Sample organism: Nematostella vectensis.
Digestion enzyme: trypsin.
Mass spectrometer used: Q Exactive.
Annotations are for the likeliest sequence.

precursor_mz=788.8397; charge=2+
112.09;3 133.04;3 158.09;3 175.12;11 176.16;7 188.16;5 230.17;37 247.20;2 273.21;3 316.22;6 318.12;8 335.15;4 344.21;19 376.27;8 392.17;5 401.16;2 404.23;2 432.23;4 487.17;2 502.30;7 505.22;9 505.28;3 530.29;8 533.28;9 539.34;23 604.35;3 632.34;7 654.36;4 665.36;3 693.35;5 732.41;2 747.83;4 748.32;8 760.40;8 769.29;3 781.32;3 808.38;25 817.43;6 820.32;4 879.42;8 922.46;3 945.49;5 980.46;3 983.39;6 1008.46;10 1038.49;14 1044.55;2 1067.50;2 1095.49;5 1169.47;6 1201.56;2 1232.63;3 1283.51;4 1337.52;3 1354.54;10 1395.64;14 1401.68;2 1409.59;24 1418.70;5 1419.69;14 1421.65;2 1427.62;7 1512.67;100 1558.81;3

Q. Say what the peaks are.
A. 230.17: whole tag, 808.38: b4, 344.21: b1, 175.12: y1, 1008.46: b6, 505.22: y4-CH4SO, 530.29: b2, 318.12: y2-NH3, 879.42: b5, 502.30: a2, 1169.47: y9-CH4SO, 983.39: y8-CH4SO, 316.22: a1, 693.35: b3, 1095.49: b7, 335.15: y2, 820.32: y7-CH4SO, 158.09: y1-NH3, 133.04: imm. C(cam), 112.09: imm. R-NH3, 769.29: y6, 980.46: a6, 665.36: a3, 1067.50: a7

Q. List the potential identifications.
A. [TMT6plex]-NWYDAESM[Oxidation]C[Carbamidomethyl]R
Match probability: 0.99

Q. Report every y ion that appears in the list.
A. y1, y2 and y6.

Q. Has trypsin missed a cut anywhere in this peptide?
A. No missed sites.

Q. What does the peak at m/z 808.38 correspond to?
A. m/z 808.38, ion b4, the first 4 residues (NWYD), charge 1+.